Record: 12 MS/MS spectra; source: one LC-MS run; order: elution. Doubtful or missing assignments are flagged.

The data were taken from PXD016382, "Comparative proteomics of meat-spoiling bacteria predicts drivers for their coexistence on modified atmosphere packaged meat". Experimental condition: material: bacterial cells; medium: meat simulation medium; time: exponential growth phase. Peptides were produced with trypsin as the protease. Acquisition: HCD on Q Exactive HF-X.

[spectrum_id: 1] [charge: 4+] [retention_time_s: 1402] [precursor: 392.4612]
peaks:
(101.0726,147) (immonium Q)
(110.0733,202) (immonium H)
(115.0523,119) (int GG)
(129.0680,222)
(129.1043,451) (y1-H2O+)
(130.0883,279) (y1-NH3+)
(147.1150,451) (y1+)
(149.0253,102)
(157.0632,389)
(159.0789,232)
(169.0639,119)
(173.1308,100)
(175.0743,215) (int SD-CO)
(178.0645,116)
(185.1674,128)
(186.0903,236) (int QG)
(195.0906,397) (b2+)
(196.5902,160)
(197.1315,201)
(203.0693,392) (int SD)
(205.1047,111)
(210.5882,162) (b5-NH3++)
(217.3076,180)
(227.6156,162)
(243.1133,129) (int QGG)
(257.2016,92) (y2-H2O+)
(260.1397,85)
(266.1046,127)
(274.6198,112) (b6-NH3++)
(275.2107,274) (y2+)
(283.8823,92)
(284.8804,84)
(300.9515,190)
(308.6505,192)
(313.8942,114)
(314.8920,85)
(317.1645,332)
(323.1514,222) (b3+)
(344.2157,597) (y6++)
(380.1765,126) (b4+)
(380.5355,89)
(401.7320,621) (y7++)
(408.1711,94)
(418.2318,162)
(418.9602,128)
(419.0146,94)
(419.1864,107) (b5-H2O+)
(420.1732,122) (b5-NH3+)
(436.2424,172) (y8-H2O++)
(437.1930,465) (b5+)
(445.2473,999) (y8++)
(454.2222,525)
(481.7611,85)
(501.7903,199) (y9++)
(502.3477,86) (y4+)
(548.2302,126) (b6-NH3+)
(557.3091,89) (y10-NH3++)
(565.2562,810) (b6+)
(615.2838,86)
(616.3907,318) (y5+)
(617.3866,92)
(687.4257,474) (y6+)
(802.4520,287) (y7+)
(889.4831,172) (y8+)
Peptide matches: {"GHQGGQLSDANNIKK": "very high, 99%"}
PTMs: none
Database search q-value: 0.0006
Residues whose order the peaks leave open: G1-H2, N12-I13

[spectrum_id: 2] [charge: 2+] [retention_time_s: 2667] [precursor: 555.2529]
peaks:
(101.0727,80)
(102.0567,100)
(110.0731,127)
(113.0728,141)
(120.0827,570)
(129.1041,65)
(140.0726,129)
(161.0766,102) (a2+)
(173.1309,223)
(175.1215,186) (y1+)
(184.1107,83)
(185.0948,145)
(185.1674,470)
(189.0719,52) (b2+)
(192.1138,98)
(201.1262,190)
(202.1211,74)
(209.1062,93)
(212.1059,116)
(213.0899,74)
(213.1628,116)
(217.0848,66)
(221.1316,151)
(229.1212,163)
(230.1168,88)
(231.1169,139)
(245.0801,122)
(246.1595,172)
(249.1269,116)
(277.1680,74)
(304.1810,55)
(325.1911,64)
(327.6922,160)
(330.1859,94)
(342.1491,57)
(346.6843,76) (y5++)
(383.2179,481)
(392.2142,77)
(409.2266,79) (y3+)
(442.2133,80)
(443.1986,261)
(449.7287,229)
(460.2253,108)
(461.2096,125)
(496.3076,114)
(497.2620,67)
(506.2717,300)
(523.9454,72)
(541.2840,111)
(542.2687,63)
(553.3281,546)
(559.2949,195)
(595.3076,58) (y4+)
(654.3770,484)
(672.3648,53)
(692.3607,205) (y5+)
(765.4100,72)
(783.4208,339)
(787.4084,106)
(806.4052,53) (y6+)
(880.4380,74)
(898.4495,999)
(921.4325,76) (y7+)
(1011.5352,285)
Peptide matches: {"GMDNPWAYR": "high, 90%"}
PTMs: none
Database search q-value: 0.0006
Residues whose order the peaks leave open: G1-M2, A7-Y8

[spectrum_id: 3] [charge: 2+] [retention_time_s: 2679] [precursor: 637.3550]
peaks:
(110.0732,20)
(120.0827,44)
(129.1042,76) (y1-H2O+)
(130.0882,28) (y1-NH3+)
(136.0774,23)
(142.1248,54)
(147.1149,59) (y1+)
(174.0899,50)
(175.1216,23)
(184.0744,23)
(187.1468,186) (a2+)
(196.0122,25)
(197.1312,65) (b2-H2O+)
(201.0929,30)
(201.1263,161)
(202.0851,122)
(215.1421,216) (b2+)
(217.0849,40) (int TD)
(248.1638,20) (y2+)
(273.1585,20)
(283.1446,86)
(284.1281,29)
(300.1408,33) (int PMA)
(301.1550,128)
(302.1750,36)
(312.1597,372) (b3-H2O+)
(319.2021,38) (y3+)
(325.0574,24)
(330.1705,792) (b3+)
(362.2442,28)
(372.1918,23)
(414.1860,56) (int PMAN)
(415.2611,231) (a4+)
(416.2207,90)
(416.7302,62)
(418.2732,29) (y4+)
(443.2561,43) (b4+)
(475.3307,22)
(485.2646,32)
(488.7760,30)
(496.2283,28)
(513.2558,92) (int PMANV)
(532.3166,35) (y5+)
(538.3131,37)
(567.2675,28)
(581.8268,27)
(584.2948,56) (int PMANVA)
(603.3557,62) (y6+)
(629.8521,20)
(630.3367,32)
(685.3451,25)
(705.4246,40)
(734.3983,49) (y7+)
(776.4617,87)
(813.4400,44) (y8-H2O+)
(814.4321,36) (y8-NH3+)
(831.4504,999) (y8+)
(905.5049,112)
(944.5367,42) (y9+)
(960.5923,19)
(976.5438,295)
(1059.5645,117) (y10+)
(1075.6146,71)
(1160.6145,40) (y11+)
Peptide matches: {"ITDIPMANVATK": "very high, 99%"}
PTMs: none
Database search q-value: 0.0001
Residues whose order the peaks leave open: none

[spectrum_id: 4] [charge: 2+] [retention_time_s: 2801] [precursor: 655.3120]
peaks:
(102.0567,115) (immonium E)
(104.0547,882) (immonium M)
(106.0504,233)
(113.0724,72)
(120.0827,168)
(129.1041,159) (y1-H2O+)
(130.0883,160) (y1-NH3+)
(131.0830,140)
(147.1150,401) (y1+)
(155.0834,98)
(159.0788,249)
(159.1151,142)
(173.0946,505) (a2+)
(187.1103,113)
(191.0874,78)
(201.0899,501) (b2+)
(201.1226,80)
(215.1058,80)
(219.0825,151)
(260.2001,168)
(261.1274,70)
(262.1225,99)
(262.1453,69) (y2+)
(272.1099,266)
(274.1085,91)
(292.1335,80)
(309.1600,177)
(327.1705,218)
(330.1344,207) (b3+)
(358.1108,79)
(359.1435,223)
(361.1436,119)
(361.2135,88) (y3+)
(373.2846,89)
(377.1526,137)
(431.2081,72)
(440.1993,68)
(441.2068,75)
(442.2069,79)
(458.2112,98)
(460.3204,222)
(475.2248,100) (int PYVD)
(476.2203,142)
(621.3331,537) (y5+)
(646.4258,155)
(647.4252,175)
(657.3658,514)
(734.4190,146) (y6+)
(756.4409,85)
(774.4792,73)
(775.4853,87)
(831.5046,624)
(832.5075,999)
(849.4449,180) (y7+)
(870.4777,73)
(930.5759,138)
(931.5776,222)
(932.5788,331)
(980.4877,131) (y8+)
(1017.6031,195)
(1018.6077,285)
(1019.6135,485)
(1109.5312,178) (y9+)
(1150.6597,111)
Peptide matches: {"AEEMDLPYVDK": "very high, 99%"}
PTMs: none
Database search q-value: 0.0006
Source protein: Fe-S cluster assembly protein SufD (sufD, A0A1D2LDN5)
Residues whose order the peaks leave open: A1-E2, P7-Y8
Apparently also in the isolation window: GTMSVGQSVSLIK, 2+, precursor 653.87. Ions: 159.0788 b2+ | 260.2001 y2+ | 373.2846 y3+ | 377.1526 b4+ | 460.3204 y4+ | 646.4258 y6+ | 774.4792 y7+ | 831.5046 y8+ | 930.5759 y9+ | 1017.6031 y10+

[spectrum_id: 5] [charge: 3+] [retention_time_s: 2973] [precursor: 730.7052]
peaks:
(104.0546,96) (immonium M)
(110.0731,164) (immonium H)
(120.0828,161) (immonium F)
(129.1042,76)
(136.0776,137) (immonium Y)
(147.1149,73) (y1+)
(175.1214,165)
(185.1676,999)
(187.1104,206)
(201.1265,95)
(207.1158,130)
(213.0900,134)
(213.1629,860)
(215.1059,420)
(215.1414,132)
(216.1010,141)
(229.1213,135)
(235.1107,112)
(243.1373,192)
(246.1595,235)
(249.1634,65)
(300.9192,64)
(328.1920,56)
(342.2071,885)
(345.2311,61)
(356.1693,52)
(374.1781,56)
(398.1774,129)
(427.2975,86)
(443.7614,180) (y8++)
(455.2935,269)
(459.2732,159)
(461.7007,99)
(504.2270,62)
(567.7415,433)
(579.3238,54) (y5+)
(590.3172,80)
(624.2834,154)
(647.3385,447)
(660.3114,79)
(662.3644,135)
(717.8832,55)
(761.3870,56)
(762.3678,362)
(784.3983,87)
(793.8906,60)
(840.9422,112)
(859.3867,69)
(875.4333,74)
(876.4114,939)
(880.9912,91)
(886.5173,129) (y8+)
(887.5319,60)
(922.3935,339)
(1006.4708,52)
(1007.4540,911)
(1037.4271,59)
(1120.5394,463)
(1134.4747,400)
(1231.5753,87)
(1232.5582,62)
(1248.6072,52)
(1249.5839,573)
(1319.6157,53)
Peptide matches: {"MGFTHYSITEHPPLPTSFK": "low, 60%", "another sequence or form": "low, 40%"}

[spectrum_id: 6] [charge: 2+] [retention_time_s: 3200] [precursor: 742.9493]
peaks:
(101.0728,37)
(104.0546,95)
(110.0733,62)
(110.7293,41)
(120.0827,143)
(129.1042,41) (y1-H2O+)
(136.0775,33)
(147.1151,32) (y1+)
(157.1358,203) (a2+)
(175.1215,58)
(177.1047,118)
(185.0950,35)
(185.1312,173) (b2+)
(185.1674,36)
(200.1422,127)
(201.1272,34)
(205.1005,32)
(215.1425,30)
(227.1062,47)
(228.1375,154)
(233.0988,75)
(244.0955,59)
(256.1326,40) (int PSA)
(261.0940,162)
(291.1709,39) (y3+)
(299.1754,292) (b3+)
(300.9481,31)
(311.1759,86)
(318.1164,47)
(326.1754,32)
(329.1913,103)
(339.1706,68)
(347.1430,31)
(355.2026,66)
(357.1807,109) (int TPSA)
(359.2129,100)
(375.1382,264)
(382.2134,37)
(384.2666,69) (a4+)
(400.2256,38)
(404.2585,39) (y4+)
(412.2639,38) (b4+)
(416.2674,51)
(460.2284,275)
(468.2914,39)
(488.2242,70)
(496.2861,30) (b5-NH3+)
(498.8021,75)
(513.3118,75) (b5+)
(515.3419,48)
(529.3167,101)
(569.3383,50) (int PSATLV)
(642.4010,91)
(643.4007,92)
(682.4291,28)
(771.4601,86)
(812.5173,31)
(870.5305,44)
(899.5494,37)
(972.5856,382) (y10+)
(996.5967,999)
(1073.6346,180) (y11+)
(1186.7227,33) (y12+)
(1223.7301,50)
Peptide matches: {"ALNITPSATLVISGK": "high, 90%"}
PTMs: none
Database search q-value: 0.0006
Source protein: Aminotransferase (aspB, A0A1D2K806)
Residues whose order the peaks leave open: A1-L2, P6-V11, S13-G14

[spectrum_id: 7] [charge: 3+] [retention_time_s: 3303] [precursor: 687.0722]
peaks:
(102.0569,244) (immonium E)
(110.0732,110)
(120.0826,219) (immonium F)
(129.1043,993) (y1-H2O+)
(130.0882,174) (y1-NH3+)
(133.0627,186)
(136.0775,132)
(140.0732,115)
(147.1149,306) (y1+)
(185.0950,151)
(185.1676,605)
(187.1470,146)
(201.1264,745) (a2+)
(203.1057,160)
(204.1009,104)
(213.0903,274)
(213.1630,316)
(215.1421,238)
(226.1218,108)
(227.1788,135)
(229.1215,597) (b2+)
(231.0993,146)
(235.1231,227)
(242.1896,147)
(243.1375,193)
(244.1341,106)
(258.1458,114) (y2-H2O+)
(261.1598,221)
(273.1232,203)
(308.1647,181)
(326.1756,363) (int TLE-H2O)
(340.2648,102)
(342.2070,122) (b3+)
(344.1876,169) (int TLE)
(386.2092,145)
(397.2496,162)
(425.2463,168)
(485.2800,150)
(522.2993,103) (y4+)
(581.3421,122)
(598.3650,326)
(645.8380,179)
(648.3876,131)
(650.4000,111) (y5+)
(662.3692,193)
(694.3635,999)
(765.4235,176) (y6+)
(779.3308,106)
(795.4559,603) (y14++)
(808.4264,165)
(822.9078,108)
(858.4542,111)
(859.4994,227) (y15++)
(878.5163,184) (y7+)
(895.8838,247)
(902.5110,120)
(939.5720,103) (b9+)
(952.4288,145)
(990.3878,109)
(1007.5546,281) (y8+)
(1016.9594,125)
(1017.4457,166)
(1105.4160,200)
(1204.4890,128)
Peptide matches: {"DIIKPGITTLEIDKFVEK": "high, 90%"}
PTMs: none
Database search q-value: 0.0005
Residues whose order the peaks leave open: D1-I2, P5-T9, F15-E17

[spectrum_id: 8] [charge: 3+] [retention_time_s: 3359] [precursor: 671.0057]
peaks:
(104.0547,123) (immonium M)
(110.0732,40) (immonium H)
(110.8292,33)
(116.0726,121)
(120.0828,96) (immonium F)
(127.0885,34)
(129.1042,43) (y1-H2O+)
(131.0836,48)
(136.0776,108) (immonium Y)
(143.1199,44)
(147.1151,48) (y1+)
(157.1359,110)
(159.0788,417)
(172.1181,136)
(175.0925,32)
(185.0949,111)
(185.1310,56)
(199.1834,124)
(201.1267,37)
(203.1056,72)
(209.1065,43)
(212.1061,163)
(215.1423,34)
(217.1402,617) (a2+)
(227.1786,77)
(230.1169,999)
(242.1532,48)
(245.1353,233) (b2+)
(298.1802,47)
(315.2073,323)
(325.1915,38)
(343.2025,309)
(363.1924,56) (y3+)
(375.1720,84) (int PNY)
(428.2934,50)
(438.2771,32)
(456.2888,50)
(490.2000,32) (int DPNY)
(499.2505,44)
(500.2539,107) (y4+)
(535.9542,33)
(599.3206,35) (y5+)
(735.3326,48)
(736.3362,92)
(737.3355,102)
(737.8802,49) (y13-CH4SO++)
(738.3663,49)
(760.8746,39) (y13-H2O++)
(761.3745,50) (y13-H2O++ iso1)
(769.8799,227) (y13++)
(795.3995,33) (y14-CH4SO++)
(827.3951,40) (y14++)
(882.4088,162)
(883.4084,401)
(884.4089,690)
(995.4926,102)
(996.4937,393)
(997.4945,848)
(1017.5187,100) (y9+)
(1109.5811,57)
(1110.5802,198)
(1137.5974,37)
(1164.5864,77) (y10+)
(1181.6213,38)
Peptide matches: {"MLLDPNYFGTM(ox)LVHTDK": "very high, 99%"}
PTMs: oxidation on M11
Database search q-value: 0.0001
Source protein: Phosphate acetyltransferase (pta, A0A1D2L2U4)
Residues whose order the peaks leave open: M1-L2, P5-Y7, G9-L12, T15-D16

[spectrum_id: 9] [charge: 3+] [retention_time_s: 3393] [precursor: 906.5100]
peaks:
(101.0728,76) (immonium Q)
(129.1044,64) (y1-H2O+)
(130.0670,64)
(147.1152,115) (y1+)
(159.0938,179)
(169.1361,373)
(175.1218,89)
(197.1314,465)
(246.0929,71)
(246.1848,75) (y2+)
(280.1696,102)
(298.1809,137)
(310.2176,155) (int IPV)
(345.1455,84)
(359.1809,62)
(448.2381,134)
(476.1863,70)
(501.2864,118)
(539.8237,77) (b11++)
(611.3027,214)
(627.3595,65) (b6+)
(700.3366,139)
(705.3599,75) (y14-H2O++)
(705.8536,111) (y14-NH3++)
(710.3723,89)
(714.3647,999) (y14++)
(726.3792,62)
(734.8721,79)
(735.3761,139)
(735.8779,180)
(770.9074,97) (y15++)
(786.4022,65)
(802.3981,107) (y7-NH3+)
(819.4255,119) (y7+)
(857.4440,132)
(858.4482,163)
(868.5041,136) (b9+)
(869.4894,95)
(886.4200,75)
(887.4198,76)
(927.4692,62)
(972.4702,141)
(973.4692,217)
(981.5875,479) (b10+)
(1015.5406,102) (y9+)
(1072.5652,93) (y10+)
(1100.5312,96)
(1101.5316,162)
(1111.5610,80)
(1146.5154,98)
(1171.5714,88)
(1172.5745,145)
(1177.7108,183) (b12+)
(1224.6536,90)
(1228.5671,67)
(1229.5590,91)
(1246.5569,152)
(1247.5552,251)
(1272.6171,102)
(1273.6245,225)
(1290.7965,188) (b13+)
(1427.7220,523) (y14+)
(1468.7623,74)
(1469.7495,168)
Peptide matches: {"AKEQAVLAGIPVIPGSNGPVSDLEEVK": "high, 90%"}
PTMs: none
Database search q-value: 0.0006
Residues whose order the peaks leave open: A1-V6, L7-G9, P14-N17, P19-V20, S21-E25
Apparently also in the isolation window: DTQMLLQQETMALYK, 2+, precursor 906.96. Ions: 345.1455 b3+ | 476.1863 b4+ | 1111.5610 y9+ | 1224.6536 y10+

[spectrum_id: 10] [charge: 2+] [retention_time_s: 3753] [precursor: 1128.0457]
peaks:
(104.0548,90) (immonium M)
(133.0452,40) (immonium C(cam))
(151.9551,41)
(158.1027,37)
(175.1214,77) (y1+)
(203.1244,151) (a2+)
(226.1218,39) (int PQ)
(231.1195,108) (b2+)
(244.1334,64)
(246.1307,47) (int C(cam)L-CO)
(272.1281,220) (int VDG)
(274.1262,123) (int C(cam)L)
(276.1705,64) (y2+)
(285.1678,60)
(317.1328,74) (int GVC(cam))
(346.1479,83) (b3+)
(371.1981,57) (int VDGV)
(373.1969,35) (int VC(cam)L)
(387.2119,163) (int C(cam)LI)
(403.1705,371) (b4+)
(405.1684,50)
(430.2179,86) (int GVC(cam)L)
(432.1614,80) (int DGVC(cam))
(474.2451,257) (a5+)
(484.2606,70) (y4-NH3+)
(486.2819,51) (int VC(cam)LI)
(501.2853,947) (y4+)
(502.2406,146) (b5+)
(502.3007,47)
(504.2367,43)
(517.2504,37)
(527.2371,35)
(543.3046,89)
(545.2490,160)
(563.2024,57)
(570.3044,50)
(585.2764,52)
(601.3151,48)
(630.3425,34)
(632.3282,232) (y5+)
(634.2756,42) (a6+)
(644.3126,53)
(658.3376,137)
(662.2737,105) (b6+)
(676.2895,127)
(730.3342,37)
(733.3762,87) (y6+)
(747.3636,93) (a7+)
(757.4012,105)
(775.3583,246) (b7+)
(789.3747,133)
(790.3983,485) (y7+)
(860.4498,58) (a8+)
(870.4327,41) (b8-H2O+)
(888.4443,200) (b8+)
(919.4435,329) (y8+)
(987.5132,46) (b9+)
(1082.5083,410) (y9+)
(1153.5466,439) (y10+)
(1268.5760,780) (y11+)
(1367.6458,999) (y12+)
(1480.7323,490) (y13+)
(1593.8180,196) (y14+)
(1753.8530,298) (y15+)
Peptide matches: {"MVDGVC(cam)LIVDAYEGTMPQTR": "very high, 99%"}
PTMs: carbamidomethylation on C6
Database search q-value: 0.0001
Source protein: Large ribosomal subunit assembly factor BipA (typA, A0A1D2L7H3)
Residues whose order the peaks leave open: M1-V2, P17-Q18

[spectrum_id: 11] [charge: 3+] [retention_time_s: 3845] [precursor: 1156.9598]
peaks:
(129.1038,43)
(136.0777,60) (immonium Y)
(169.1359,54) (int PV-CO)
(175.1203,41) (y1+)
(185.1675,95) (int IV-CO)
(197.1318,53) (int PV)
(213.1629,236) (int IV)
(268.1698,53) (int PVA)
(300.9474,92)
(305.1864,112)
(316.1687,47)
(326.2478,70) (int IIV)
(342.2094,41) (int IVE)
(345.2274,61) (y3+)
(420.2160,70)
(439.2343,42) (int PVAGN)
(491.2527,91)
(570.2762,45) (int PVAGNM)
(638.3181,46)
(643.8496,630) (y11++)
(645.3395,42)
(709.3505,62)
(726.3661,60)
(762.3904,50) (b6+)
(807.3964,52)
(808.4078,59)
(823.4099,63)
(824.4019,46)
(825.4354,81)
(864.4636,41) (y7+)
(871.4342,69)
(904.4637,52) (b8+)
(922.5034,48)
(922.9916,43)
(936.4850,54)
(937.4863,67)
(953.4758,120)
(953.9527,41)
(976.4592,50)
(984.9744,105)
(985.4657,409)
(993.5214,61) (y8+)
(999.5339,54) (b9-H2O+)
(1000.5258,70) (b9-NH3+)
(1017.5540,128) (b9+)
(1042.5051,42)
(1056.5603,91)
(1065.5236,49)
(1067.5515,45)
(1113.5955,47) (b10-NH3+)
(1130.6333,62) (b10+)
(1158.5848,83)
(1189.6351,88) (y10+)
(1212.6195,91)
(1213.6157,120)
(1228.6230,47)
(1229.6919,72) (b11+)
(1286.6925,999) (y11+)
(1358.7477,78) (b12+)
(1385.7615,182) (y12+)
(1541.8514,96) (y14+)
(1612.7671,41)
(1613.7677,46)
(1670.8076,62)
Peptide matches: {"QYKDQVAAIIVEPVAGNMGVVPPVENYLEGLR": "high, 90%"}
PTMs: none
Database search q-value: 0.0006
Source protein: Glutamate-1-semialdehyde 2,1-aminomutase (hemL, A0A1D2KDS5)
Residues whose order the peaks leave open: Q1-V6, P13-M18, G19-V20, P23-V24, N26-E29, G30-L31

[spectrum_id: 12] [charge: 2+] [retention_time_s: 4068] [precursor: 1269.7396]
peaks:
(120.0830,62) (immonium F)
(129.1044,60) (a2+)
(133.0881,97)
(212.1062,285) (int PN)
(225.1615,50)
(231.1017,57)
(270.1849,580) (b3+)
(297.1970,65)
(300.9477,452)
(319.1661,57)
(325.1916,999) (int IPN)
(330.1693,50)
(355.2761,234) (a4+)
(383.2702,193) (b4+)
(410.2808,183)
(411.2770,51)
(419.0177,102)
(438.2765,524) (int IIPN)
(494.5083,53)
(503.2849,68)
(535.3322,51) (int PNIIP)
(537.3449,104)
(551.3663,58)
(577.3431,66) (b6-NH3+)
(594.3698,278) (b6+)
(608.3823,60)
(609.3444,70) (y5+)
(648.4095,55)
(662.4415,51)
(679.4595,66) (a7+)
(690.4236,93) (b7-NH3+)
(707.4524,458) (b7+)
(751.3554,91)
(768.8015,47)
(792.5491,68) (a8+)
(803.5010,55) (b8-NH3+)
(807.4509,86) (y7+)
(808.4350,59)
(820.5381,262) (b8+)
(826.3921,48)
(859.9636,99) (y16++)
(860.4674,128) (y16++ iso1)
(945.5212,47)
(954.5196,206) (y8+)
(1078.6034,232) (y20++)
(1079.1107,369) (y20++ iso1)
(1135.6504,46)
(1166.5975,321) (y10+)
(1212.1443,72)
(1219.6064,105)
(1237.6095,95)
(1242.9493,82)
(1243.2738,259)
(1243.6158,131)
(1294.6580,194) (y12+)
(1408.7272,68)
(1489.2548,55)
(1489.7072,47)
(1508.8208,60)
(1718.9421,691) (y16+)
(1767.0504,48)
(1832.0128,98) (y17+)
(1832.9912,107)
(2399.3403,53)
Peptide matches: {"VGIIPNIIPLTLGAPDFPTPDHIK": "high, 90%"}
PTMs: none
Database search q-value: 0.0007
Residues whose order the peaks leave open: V1-I3, P5-N6, P9-L12, G13-A14, P15-D16, P18-T19, P20-K24